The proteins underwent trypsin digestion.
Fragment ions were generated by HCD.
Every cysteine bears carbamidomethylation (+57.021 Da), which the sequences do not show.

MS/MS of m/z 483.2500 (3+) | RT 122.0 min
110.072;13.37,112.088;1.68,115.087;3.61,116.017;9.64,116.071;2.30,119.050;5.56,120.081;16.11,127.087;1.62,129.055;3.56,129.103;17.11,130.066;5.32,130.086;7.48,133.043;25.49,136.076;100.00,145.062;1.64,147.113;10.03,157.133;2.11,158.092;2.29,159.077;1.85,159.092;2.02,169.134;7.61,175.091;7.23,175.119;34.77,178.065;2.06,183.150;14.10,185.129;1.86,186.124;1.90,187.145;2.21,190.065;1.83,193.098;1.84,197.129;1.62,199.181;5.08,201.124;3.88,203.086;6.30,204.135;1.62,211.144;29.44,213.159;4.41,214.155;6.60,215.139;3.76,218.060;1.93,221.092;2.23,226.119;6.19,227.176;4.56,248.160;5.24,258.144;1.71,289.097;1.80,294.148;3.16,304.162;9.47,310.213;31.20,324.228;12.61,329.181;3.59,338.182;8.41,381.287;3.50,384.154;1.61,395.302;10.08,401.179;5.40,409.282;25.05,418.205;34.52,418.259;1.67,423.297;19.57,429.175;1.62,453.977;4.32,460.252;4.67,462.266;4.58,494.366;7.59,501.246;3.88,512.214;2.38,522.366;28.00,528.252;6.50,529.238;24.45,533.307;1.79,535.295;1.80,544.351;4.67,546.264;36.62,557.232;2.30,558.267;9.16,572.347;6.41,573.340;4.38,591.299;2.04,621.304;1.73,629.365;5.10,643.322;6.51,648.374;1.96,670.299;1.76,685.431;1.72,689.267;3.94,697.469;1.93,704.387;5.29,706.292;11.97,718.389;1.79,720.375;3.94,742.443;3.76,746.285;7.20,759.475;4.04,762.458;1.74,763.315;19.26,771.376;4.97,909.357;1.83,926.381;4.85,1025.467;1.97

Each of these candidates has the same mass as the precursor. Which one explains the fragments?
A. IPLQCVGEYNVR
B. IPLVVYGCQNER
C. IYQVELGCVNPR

B.

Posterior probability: 0.99
Fragment annotation:
* 112.088 = Imm-R-NH3
* 133.043 = Imm-C(cam)
* 136.076 = Imm-Y
* 158.092 = y(1)-NH3
* 175.119 = y(1)
* 183.150 = a(2)
* 190.065 = int GC-CO
* 193.098 = int YG-CO
* 211.144 = b(2)
* 213.159 = int LV
* 218.060 = int GC
* 221.092 = int YG
* 289.097 = int CQ
* 304.162 = y(2)
* 310.213 = int PLV
* 324.228 = b(3)
* 395.302 = a(4)
* 401.179 = y(3)-NH3
* 409.282 = int PLVV
* 418.205 = y(3)
* 423.297 = b(4)
* 522.366 = b(5)
* 528.252 = y(4)-H2O
* 529.238 = y(4)-NH3
* 546.264 = y(4)
* 572.347 = int PLVVY
* 629.365 = int PLVVYG
* 685.431 = b(6)
* 689.267 = y(5)-NH3
* 706.292 = y(5)
* 746.285 = y(6)-NH3
* 763.315 = y(6)
* 909.357 = y(7)-NH3
* 926.381 = y(7)